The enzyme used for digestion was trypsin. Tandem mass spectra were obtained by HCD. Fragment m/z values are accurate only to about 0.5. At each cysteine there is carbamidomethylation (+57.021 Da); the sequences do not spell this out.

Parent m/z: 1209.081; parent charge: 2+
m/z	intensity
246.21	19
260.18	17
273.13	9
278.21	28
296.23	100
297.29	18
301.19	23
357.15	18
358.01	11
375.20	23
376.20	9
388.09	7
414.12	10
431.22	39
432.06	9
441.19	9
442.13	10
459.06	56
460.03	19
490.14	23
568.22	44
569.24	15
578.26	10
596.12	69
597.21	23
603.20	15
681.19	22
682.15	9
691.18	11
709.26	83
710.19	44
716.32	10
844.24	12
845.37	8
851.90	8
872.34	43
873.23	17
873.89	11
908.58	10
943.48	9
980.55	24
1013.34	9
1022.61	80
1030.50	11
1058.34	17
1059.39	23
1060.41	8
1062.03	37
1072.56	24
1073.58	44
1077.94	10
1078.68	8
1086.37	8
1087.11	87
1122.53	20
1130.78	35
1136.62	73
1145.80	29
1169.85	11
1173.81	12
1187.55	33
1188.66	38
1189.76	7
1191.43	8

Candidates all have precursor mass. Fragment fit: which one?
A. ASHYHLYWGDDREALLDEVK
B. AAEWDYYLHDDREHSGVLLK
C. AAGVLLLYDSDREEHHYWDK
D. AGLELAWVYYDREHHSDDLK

It is A, ASHYHLYWGDDREALLDEVK. The number of matched b and y ions is 15 for A, 5 for B, 3 for C and 7 for D.

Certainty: 99%
Fragment annotation: b3 (296.23), b6 (709.26), b5 (596.12), b4 (459.06), a5 (568.22), b6 isotope (710.19), b7 (872.34), y10 (1187.55), y9 (1072.56), y3 (375.20), b5 isotope (597.21), y4 (490.14), a6 (681.19), y2 (246.21), b4 isotope (460.03), y3-18 (357.15), b7 isotope (873.23), b8 (1058.34), y5 (603.20), a7 (844.24), b6-18 (691.18), a8 (1030.50), y6 (716.32), b5-18 (578.26), b4-18 (441.19)